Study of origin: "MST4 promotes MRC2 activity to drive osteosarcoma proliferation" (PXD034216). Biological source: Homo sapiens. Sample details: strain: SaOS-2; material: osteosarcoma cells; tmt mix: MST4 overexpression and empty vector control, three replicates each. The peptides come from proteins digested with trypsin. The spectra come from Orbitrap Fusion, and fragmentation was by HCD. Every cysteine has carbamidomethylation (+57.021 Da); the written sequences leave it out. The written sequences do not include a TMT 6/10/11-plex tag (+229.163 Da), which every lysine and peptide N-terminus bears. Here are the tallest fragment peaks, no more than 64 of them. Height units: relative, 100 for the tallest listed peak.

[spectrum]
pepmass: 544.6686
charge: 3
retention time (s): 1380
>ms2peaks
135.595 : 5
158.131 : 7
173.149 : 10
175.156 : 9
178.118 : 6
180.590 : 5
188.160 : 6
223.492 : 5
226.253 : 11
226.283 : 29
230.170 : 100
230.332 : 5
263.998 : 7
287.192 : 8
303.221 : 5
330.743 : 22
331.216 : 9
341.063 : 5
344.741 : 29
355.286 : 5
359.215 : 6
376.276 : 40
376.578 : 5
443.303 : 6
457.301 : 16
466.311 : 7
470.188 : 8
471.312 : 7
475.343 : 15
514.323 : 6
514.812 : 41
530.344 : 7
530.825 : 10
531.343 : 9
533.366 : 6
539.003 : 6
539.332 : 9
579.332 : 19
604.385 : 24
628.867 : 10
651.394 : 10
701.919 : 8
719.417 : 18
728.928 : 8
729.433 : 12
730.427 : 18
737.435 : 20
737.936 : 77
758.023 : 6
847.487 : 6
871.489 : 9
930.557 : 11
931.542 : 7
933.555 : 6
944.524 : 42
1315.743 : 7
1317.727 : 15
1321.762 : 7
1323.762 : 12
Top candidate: TKPQDEVK
Assignment confidence: confident, 99%
Modifications: only the fixed ones | Formula: C64[13C]12H129N14[15N]3O21 | Monoisotopic mass: 1630.9863 Da | Share of listed intensity explained: 47% | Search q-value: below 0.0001 | From protein: Mitogen-activated protein kinase kinase kinase 20 (MAP3K20, Q9NYL2) | Protein positions: 537-544 | Residues the ladder does not order: none
Annotated peaks: 230.17: whole tag | 303.22: a1 | 331.22: b1 | 344.74: b2++ | 376.28: y1 | 457.30: b4++ | 470.19: internal PQDE | 475.34: y2 | 514.81: b5++ | 539.00: p-NH3+++ | 579.33: b6++ | 604.39: y3 | 628.87: b7++ | 651.39: y7++ | 719.42: y4 | 847.49: y5 | 944.52: y6